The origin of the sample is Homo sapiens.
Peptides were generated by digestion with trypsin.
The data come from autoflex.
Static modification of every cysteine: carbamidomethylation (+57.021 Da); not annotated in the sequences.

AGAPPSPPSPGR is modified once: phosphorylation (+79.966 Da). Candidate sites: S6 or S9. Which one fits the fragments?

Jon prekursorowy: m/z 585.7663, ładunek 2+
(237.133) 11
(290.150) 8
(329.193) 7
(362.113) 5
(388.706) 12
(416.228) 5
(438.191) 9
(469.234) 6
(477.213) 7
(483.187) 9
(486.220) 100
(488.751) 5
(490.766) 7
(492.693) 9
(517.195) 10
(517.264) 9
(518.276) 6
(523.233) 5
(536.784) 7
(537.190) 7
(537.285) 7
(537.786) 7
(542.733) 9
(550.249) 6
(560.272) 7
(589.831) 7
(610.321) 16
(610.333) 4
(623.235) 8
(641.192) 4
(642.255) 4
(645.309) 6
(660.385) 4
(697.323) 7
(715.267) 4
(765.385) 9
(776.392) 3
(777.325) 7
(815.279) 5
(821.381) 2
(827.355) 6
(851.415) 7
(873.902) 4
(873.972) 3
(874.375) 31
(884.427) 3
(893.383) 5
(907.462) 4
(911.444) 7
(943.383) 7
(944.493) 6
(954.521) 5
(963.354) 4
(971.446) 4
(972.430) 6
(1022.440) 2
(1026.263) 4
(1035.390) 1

ion(s): y4 at 416.228 and y6 at 610.333 | fits: S6 | does not fit: S9. The residue carrying it is S6: AGAPPS[+79.9663]PPSPGR.

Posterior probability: 99%
Explained peaks: 329.193 -> y3, 362.113 -> internal PPS[+79.9663], 388.706 -> y8-98^2+, 416.228 -> y4, 477.213 -> y9-18^2+, 486.220 -> y9^2+, 536.784 -> precursor-98^2+, 537.285 -> precursor-98^2+ M+1, 537.786 -> precursor-98^2+ M+2, 550.249 -> y11^2+, 560.272 -> b7-98, 610.333 -> y6, 776.392 -> y8-98, 777.325 -> y7, 874.375 -> y8, 944.493 -> y10-98, 971.446 -> y9